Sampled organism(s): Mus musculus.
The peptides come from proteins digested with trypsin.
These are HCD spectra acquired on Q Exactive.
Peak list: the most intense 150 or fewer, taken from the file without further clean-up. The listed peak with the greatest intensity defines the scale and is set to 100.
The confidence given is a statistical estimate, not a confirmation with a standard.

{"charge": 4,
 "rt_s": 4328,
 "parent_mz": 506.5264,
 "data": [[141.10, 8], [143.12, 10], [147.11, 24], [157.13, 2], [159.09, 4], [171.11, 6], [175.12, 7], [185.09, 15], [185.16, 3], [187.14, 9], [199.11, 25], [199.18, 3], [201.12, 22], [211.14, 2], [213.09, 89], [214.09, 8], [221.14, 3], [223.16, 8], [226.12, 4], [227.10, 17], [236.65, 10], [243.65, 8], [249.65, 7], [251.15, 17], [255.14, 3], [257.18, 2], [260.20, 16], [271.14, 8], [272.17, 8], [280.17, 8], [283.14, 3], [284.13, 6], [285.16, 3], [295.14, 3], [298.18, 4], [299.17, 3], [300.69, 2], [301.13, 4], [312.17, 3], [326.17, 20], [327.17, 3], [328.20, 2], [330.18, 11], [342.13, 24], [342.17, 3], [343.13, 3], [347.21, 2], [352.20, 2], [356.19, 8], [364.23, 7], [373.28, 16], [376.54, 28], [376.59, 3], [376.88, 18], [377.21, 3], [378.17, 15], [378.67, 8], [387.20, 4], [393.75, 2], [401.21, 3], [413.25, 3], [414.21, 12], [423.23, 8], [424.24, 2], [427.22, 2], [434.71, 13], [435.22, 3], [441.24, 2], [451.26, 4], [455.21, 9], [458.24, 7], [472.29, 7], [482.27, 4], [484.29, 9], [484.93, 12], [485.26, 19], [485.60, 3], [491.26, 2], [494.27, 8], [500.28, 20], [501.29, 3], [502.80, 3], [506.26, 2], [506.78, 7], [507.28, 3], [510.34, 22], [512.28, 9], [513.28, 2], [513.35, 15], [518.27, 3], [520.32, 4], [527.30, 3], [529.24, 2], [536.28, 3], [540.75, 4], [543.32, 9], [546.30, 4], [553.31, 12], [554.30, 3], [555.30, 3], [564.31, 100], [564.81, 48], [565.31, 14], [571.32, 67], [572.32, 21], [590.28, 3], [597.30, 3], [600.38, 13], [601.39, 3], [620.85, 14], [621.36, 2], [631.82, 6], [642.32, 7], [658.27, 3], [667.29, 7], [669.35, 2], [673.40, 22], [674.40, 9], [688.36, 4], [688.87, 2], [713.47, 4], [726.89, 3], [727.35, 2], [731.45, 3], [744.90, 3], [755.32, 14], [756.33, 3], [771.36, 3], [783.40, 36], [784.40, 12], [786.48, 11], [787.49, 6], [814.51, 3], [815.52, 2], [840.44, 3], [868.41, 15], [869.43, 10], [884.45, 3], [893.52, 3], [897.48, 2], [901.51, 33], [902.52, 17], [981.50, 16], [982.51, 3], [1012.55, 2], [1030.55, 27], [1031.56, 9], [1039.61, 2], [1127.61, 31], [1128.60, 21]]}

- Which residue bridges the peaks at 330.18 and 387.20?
  The difference is 57.02, which corresponds to glycine (G), residue mass 57.02.

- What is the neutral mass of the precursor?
  The calculation (m/z − 1.00728) × 4 returns 2022.076 Da.

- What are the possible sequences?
  SK(gg)GLAPDLPEDLYHLIK (confidence 99%)

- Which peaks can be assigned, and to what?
  y1 +K 147.11
y2 +I 260.20
y3 +L 373.28
y3^2 187.14
y4 +H 510.34
y5 +Y 673.40
y6 +L 786.48
y6^2 393.75
y7 +D 901.51
y7^2 451.26
y8 +E 1030.55
y9 +P 1127.61
y9^2 564.31
y9^3 376.54
y10^2 +L 620.85
y12^2 +PD 726.89
y12^3 484.93
y14^3 +LA 546.30
b2 +SK(gg) 330.18
b3 +G 387.20
b4 +L 500.28
b5 +A 571.32
b7 +PD 783.40
y8-H2O 1012.55
y9-H2O^2 555.30
y11-H2O^2 669.35
b2-H2O 312.17
b4-H2O 482.27
b5-H2O 553.31
a4 472.29
a5 543.32
int GL-CO 143.12
int GL 171.11
int PD-CO 185.09
int PE-CO 199.11
int LP 211.14
int PD 213.09
int HL-CO 223.16
int PE 227.10
int HL 251.15
int APD 284.13
int YH 301.13
int PDL 326.17
int PED 342.13
int HLI 364.23
int K(gg)GL 413.25
int LYH 414.21
int DLPE 455.21
int K(gg)GLA 484.29
int DLYH 529.24
int PDLPED 667.29
int PD iso1 214.09
int PED iso1 343.13
y9^3 iso1 376.88
y9^3 iso2 377.21
b4 iso1 501.29
y9^2 iso1 564.81
y9^2 iso2 565.31
b5 iso1 572.32
y10^2 iso1 621.36
y5 iso1 674.40
b7 iso1 784.40
y6 iso1 787.49
y7 iso1 902.52
y8 iso1 1031.56
y9 iso1 1128.60
Probably co-isolated: TLHTTASNWLHLIPQTLSPLKR (5+, m/z 506.29): y1 175.12, b3 352.20, y4 513.35, y5 600.38, y6 713.47, y7 814.51